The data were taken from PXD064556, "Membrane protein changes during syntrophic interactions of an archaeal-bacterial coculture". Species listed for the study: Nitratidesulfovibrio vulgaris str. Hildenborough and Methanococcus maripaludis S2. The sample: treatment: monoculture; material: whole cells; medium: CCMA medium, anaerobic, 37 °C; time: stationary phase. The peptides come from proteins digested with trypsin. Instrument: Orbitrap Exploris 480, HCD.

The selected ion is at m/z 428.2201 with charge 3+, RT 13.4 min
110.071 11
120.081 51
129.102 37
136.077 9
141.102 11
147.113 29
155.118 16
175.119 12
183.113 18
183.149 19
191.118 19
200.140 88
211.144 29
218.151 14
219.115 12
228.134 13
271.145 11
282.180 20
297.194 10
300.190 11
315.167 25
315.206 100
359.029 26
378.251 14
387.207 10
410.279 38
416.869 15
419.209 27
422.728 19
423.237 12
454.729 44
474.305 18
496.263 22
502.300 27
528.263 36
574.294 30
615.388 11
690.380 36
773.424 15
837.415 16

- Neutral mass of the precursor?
  Multiplying (m/z − 1.00728) by 3 gives a neutral mass of 1281.638 Da.

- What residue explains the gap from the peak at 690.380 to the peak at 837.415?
  The distance between the peaks is 147.035, which fits the residue mass of methionine (M) with oxidation, 147.035.

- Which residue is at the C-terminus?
  Lysine (K)

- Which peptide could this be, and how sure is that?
  1) NIFAM(ox)SEAQKK: 0.99

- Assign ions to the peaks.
  200.140,a2
120.081,immonium F
454.729,y8^2
129.102,y1-H2O
528.263,y9^2
690.380,y6
147.113,y1
419.209,y7^2
496.263,y9-CH4SO^2
422.728,y8-CH4SO^2
474.305,y4
837.415,y7
228.134,b2

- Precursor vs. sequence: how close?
  The calculated m/z is 428.2202, so the error is -0.2 ppm.

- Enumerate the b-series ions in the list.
  b2.